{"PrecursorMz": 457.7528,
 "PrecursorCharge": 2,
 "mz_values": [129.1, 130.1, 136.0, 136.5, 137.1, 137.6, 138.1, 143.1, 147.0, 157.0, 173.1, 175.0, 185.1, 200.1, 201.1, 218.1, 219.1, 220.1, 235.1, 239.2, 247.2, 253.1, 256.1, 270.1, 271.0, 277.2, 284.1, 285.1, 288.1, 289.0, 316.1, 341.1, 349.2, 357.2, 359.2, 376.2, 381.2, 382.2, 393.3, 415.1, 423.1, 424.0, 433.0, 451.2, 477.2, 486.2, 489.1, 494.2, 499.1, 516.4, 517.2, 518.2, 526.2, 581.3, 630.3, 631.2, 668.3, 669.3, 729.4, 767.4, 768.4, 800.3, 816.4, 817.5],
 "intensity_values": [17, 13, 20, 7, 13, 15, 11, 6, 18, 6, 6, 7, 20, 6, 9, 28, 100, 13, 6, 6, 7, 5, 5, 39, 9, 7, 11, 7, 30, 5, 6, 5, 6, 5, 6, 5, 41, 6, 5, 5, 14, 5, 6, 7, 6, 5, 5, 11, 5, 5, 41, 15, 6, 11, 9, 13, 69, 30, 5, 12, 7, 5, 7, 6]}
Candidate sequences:
- FVSSIYAK	high, 99%
Mods: none; Chemical formula: C44H67N9O12; Calculated monoisotopic mass: 913.4909 Da; Precursor mass error: +0.1 ppm; Share of listed intensity explained: 47%; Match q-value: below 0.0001; Protein match: VWFA domain-containing protein (Tery_3508, Q10YS6); Protein positions: 97-104; Species: Trichodesmium erythraeum; Precursor neutral mass: 913.491 Da; Residues whose order the peaks leave open: none
Matched peaks: 147.0 (y1), 218.1 (y2), 381.2 (y3), 494.2 (y4), 581.3 (y5), 668.3 (y6), 767.4 (y7), 247.2 (b2), 129.1 (y1-H2O), 200.1 (y2-H2O), 201.1 (y2-NH3), 477.2 (y4-NH3), 316.1 (b3-H2O), 219.1 (a2), 136.0 (immonium Y), 382.2 (y3 M+1), 669.3 (y6 M+1)

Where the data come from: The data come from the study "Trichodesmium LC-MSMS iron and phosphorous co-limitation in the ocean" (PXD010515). In terms of species, the sample is from Trichodesmium erythraeum IMS101. Recorded for this sample: strain: IMS101. The digest was prepared with trypsin. The instrument was Orbitrap Fusion. Low-resolution MS/MS; allow 0.5 m/z on fragment masses.